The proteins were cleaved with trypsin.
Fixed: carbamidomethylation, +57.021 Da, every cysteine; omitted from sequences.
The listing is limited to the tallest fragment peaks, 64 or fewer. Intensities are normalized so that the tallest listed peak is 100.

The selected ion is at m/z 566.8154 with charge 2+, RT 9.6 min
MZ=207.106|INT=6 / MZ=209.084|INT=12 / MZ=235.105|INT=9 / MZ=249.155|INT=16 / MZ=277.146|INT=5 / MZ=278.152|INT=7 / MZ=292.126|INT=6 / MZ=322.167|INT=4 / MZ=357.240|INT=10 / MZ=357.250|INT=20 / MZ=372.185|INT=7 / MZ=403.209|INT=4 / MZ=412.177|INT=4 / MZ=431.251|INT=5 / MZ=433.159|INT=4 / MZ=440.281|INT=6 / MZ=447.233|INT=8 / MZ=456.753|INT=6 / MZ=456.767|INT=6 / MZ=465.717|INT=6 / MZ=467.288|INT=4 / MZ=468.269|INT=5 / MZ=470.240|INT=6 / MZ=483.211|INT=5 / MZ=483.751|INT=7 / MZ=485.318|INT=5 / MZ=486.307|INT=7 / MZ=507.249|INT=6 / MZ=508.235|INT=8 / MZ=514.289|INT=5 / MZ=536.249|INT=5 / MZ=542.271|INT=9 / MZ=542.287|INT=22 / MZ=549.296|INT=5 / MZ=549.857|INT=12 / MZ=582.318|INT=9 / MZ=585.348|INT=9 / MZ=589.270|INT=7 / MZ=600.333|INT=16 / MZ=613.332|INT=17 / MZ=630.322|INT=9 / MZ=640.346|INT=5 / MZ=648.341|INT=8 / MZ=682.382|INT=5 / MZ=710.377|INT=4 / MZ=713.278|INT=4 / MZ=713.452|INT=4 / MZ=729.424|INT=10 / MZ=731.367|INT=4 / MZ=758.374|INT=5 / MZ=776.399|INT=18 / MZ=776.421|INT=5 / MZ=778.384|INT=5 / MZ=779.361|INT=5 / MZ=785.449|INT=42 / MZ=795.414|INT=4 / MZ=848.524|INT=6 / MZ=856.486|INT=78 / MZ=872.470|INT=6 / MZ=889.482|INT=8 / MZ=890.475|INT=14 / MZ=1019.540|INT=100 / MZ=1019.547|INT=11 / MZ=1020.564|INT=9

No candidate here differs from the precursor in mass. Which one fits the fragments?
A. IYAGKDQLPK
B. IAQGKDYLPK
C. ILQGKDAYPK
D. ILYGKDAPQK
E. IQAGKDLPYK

A fits best.

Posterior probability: 99%
Labelled peaks: 249.155 -> a2; 357.250 -> y3; 372.185 -> int(KDQ); 582.318 -> y5-H2O; 600.333 -> y5; 630.322 -> b6-H2O; 648.341 -> b6; 758.374 -> b7-H2O; 776.399 -> b7; 785.449 -> y7; 856.486 -> y8; 889.482 -> b8; 1019.547 -> y9